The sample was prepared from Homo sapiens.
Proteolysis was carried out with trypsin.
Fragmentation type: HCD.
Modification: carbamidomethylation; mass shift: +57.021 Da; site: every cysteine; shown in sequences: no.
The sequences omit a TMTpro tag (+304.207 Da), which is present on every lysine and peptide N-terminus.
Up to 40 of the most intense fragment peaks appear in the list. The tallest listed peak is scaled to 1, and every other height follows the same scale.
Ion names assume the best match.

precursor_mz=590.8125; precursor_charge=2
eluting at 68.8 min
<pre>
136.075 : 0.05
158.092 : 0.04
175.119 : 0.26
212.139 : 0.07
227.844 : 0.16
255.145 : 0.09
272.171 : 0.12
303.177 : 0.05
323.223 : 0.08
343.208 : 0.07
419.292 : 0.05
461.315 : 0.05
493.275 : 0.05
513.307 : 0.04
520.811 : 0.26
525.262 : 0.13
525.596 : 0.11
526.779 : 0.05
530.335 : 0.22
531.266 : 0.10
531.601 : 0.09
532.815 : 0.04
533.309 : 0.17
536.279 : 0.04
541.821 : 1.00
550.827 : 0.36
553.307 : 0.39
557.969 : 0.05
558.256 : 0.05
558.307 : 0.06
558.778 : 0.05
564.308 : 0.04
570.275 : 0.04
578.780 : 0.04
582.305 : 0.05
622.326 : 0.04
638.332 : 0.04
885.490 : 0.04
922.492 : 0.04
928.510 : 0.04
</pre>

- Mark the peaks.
  175.119 y1; 272.171 y2; 553.307 y5; 461.315 b1; 158.092 y1-17; 255.145 y2-17; 536.279 y5-17; 622.326 y6-98; 530.335 b2-98; 541.821 parent-98^2; 582.305 parent-17^2

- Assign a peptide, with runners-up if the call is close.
  1. RS[+79.9663]PPSPR | 0.95